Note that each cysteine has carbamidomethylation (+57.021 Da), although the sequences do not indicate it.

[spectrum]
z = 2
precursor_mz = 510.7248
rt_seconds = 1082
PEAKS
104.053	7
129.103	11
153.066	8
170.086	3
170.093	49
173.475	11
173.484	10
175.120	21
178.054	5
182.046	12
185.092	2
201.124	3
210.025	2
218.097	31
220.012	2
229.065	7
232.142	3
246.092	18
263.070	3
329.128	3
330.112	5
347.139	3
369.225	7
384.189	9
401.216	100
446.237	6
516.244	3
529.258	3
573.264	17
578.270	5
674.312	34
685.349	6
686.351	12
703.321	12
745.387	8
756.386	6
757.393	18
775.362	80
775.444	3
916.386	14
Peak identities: 175.120: y1; 401.216: y3; 516.244: y4; 573.264: y5; 674.312: y6; 775.362: y7; 246.092: b2; 347.139: b3; 384.189: y3-NH3; 229.065: b2-NH3; 329.128: b3-H2O; 330.112: b3-NH3; 218.097: a2; 104.053: imm(M)
Leading candidate: NMTTGDPER
Chance of being right: 99%
PTMs: none
Chemical formula: C39H65N13O17S
Theoretical neutral mass: 1019.4342 Da
Bonds covered: 6 of 8
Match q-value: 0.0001

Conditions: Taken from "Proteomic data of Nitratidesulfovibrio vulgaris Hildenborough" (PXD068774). Species of origin: Nitratidesulfovibrio vulgaris str. Hildenborough. Sample details: strain: Hildenborough DSM 644; material: whole cell pellet; treatment: no sulfamethoxazole; dose: 0 µM; medium: hydrogen, acetate, sulfate; time: day 31, late stationary phase; extract: tryptic digest of crude extract. The proteins underwent trypsin digestion. Run on Orbitrap Fusion, fragmented with HCD.